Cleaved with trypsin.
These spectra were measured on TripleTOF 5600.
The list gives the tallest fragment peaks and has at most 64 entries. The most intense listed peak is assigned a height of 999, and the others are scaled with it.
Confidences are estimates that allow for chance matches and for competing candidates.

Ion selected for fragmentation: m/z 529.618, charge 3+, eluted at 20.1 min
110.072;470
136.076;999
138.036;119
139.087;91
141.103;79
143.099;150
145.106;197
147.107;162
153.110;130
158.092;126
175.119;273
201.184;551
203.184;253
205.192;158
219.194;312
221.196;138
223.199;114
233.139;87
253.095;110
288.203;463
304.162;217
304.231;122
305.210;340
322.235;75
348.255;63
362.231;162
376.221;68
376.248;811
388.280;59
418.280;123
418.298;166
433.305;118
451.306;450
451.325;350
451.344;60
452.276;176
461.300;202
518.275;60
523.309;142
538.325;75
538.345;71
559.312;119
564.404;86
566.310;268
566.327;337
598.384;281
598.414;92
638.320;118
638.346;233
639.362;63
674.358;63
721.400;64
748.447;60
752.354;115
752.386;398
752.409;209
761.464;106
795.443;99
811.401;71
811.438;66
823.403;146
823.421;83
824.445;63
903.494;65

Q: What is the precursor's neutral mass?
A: 1585.832 Da, calculated as (m/z − 1.00728) × 3.

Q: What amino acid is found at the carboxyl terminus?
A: It is arginine (R).

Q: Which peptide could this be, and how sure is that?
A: (itraq8)-FNPLHDGVDLR (0.99)

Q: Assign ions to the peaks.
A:
- y1, 175.119
- y2, 288.203
- y5, 559.312
- y6, 674.358
- y7, 811.401
- b1, 452.276
- b2, 566.327
- y1-NH3, 158.092
- a2, 538.325
- imm. H, 110.072
- tag ion, 305.210

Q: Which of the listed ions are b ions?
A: b1 and b2.

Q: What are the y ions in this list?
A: y1, y2, y5, y6 and y7.